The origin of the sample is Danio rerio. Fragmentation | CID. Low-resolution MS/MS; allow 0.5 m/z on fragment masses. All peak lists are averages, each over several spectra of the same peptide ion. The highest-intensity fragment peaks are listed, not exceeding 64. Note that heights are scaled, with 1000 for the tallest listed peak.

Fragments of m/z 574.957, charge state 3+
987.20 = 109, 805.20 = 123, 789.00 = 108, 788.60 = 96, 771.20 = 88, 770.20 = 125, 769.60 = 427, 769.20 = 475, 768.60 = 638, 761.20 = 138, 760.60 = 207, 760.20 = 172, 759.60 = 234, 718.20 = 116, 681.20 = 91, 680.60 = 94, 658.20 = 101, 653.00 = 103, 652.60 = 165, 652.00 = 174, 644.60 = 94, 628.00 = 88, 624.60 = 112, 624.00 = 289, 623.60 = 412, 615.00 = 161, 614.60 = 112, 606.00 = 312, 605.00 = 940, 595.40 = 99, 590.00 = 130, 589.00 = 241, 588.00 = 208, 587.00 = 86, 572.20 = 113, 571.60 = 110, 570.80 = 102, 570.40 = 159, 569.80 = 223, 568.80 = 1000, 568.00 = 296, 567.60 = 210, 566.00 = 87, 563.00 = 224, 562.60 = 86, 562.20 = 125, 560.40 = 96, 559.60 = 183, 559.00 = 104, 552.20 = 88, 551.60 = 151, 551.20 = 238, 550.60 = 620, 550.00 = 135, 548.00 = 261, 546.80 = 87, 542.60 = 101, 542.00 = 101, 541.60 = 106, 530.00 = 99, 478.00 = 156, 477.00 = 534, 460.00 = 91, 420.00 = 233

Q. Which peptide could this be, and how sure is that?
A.
1) SVSMALSELSLGAGGDTK	99%

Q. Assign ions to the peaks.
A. 420.00 is y4, 477.00 is y5, 478.00 is y5 M+1, 530.00 is y6-H2O, 548.00 is y6, 550.60 is b11-H2O++, 559.60 is b11++, 567.60 is y12++, 568.80 is prec-H2O+++, 588.00 is y7-NH3 or b12++, 589.00 is b6, 605.00 is y7, 606.00 is y7 M+1, 623.60 is b13++, 680.60 is b15++, 718.20 is y8, 768.60 is y16++, 805.20 is y9 or b8